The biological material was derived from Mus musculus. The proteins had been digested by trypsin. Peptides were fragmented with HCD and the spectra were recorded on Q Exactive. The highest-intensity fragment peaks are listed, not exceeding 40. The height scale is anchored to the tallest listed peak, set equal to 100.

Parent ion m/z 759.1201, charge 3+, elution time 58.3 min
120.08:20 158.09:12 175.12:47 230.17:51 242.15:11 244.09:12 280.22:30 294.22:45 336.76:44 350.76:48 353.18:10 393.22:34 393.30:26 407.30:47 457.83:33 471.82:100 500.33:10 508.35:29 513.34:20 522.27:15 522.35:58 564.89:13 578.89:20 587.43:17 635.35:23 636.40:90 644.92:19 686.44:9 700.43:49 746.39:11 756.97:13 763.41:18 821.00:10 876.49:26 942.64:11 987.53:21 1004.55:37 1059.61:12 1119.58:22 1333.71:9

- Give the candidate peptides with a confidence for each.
  (+229.16)-K(+229.16)LLETIDQLQLEFAR (99%)

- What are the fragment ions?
  120.08 -> imm F, 158.09 -> y1-NH3, 175.12 -> y1, 230.17 -> cleaved tag, 242.15 -> int(QL), 244.09 -> int(DQ), 294.22 -> b1^2, 350.76 -> b2^2, 393.22 -> y3, 407.30 -> b3^2, 471.82 -> b4^2, 513.34 -> b5-H2O^2, 522.27 -> y4, 522.35 -> b5^2, 578.89 -> b6^2, 587.43 -> b1, 635.35 -> y5, 636.40 -> b7^2, 700.43 -> b8^2, 746.39 -> y6-NH3, 756.97 -> b9^2, 763.41 -> y6, 821.00 -> b10^2, 876.49 -> y7, 942.64 -> b4, 987.53 -> y8-NH3, 1004.55 -> y8, 1119.58 -> y9, 1333.71 -> y11

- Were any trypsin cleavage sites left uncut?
  The enzyme failed to cut after K1, giving a count of 1.

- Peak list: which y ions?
  y1, y3, y4, y5, y6, y7, y8, y9 and y11.

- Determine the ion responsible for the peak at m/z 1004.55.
  The ion y8 gives the peak at m/z 1004.55; it corresponds to the last 8 residues (QLQLEFAR), charge 1+.